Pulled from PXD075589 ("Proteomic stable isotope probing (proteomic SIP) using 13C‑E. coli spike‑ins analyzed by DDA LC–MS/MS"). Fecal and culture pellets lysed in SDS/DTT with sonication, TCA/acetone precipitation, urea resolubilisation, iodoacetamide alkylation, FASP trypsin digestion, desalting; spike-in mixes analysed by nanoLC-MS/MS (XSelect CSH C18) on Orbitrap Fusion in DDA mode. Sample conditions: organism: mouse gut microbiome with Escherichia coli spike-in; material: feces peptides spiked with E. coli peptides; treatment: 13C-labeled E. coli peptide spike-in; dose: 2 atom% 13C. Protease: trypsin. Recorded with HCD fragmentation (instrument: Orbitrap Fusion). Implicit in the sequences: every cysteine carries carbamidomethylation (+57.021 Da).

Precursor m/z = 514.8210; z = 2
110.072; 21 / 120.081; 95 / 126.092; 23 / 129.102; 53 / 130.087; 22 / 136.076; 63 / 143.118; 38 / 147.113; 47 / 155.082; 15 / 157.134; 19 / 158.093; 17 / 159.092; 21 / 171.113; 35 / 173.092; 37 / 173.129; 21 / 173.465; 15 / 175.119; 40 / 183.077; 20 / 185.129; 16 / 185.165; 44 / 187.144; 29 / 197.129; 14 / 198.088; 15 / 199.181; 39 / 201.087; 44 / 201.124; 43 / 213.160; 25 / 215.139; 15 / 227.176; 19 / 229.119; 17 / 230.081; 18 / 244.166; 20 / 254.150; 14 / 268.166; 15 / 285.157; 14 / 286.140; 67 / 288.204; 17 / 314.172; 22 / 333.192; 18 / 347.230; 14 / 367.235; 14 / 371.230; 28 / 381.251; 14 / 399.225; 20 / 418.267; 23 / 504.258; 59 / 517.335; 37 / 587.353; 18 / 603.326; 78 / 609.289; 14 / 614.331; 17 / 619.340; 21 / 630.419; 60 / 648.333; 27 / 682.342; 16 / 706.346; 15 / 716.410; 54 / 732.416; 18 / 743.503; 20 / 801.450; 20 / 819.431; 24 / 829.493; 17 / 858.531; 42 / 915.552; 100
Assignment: IGDIIVATVK
P(correct): 99%
Runners-up: -
Modifications: none
Chemical formula: C47H85N11O14
Monoisotopic mass: 1027.6277 Da
Termini: one end was not made by the enzyme
Order not shown by the fragments: T8-V9
Ions assigned:
110.072; 21 n/a / 120.081; 95 n/a / 126.092; 23 n/a / 129.102; 53 y1-H2O / 130.087; 22 y1-NH3 / 136.076; 63 n/a / 143.118; 38 a2 / 147.113; 47 y1 / 155.082; 15 n/a / 157.134; 19 n/a / 158.093; 17 n/a / 159.092; 21 n/a / 171.113; 35 b2 / 173.092; 37 n/a / 173.129; 21 n/a / 173.465; 15 n/a / 175.119; 40 n/a / 183.077; 20 n/a / 185.129; 16 n/a / 185.165; 44 n/a / 187.144; 29 n/a / 197.129; 14 n/a / 198.088; 15 n/a / 199.181; 39 n/a / 201.087; 44 n/a / 201.124; 43 n/a / 213.160; 25 n/a / 215.139; 15 n/a / 227.176; 19 n/a / 229.119; 17 n/a / 230.081; 18 n/a / 244.166; 20 n/a / 254.150; 14 n/a / 268.166; 15 n/a / 285.157; 14 n/a / 286.140; 67 b3 / 288.204; 17 n/a / 314.172; 22 n/a / 333.192; 18 n/a / 347.230; 14 y3 / 367.235; 14 n/a / 371.230; 28 a4 / 381.251; 14 n/a / 399.225; 20 b4 / 418.267; 23 y4 / 504.258; 59 n/a / 517.335; 37 y5 / 587.353; 18 n/a / 603.326; 78 n/a / 609.289; 14 n/a / 614.331; 17 n/a / 619.340; 21 n/a / 630.419; 60 y6 / 648.333; 27 n/a / 682.342; 16 n/a / 706.346; 15 n/a / 716.410; 54 n/a / 732.416; 18 n/a / 743.503; 20 y7 / 801.450; 20 n/a / 819.431; 24 n/a / 829.493; 17 n/a / 858.531; 42 y8 / 915.552; 100 y9